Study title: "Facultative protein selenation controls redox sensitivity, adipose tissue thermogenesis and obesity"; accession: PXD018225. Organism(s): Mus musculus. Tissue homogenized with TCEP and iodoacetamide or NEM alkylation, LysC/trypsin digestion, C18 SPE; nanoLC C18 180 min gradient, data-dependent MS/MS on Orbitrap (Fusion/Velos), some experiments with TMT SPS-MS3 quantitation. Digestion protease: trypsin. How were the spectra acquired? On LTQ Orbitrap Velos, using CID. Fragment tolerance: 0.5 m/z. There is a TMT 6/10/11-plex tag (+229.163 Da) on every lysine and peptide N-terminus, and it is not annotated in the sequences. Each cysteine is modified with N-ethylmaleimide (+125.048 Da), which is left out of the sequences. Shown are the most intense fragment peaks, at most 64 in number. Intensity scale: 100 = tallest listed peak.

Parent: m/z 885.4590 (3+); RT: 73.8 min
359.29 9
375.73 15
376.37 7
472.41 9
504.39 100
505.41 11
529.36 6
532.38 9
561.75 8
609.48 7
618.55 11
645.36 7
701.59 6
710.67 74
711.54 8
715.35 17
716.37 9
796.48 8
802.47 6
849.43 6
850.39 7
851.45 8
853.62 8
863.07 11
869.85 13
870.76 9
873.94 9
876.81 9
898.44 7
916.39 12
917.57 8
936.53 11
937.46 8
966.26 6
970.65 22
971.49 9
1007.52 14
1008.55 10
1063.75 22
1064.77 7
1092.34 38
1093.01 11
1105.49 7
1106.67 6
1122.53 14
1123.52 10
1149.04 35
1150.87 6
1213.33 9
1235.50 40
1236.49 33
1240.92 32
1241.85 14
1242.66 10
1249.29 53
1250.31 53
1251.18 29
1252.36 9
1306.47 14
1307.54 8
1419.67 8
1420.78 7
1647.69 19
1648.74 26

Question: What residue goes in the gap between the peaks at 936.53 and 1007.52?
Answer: Subtraction gives 70.99, which matches the residue mass of alanine (A) (71.04).

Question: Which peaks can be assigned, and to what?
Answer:
532.38 y2 +KR
375.73 y4(2+) +SM
936.53 y6 +GE
1007.52 y7 +A
504.39 y7(2+)
1122.53 y8 +D
561.75 y8(2+)
796.48 y13(2+)
869.85 y14(2+) +F
970.65 y16(2+) +SN
1063.75 y18(2+) +GE
1092.34 y19(2+) +G
1149.04 y20(2+) +L
359.29 b1 +E
529.36 b3 +LG
715.35 b5 +GE
802.47 b6 +S
916.39 b7 +N
1306.47 b11
1647.69 b14 +LLD
1240.92 b20(2+)
1105.49 y8-NH3
898.44 b7-H2O
710.67 y11(2+) or b12(2+)
1235.50 y9 or b10
1419.67 y11 or b12
716.37 b5+i
917.57 b7+i
937.46 y6+i
1008.55 y7+i
1106.67 y8-NH3+i
1123.52 y8+i
1307.54 b11+i

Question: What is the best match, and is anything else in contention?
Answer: ELGGESNFGDALLDAGESMKR
Probability correct: 0.99

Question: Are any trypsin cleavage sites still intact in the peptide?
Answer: The count is 1, after K20.

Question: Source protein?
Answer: Endophilin-A2 (Sh3gl1, Q62419), residues 103 to 123.

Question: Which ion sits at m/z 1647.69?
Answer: m/z 1647.69 = b14; the first 14 residues (ELGGESNFGDALLD), charge 1+.

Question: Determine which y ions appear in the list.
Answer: y2, y4, y6, y7, y8, y13, y14, y16, y18, y19 and y20.